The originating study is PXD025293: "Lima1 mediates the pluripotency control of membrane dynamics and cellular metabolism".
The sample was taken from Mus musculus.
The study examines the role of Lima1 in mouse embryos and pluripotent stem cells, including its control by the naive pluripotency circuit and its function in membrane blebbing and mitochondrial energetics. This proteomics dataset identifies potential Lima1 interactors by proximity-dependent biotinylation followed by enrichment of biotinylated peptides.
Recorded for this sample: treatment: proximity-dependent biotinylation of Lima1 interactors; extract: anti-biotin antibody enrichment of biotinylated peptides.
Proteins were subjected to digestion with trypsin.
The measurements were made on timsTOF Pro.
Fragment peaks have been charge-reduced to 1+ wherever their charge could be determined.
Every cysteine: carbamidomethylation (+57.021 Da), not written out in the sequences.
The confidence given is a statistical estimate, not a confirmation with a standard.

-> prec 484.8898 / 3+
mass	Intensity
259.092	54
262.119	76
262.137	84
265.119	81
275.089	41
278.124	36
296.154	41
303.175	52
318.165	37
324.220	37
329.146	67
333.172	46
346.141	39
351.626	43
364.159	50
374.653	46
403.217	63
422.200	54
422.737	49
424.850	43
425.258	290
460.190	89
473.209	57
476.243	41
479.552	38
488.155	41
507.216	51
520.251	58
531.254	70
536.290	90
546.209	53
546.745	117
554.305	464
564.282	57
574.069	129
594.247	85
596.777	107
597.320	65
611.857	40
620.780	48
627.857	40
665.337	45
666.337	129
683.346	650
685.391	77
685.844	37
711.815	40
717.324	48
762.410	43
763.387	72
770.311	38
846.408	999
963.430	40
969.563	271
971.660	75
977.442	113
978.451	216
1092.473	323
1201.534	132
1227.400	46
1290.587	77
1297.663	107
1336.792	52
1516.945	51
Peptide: FNVDMYEEIHR
Estimated confidence: 99%
Theoretical neutral mass: 1451.6503 Da
Bonds covered: 7 of 10
Protein match: COP9 signalosome complex subunit 1 (Gps1, Q99LD4)
Position in protein: 70-80
Taxon: Mus musculus
Observed mass: 1451.648 Da
Stretches of unproven order: F1-N2, I9-R11
What each peak is:
* 425.258 = y3
* 554.305 = y4
* 683.346 = y5
* 846.408 = y6
* 977.442 = y7
* 1092.473 = y8
* 546.745 = y8++
* 262.119 = b2
* 770.311 = b6
* 536.290 = y4-H2O
* 665.337 = y5-H2O
* 333.172 = y5-H2O++
* 259.092 = internal EE
* 329.146 = internal NVD
* 346.141 = internal VDM